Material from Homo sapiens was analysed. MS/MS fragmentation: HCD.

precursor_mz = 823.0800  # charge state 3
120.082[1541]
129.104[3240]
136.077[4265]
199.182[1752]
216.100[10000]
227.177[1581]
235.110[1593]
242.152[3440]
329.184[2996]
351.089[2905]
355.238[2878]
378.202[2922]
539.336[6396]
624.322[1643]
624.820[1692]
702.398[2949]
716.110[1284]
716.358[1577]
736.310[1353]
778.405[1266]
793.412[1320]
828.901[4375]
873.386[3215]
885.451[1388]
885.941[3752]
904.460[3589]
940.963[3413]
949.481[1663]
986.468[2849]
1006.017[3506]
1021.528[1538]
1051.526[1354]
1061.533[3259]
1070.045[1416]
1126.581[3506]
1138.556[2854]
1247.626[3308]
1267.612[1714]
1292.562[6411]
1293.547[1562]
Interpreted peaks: 378.202 -> y4, 736.310 -> y7, 873.386 -> y8, 986.468 -> y9, 828.901 -> y15^2, 885.451 -> y16^2, 949.481 -> y17^2, 1006.017 -> y18^2, 1070.045 -> y19^2, 1126.581 -> y20^2, 216.100 -> b2, 329.184 -> b3, 129.104 -> y1-18, 940.963 -> y17-17^2, 1061.533 -> y19-17^2, 199.182 -> internal IL-28, 227.177 -> internal IL, 242.152 -> internal QL, 355.238 -> internal LQL
Leading candidate: SQLQLQLNQDLSILHQDDGSSK (very likely)
From protein: Homeobox protein PKNOX1 (PKNOX1, P55347) | Residues: 239-260 | Species: Homo sapiens | Neutral mass: 2466.218 Da | Order not fixed by the main ion series: S1-Q2, N8-I13, Q16-D18, G19-K22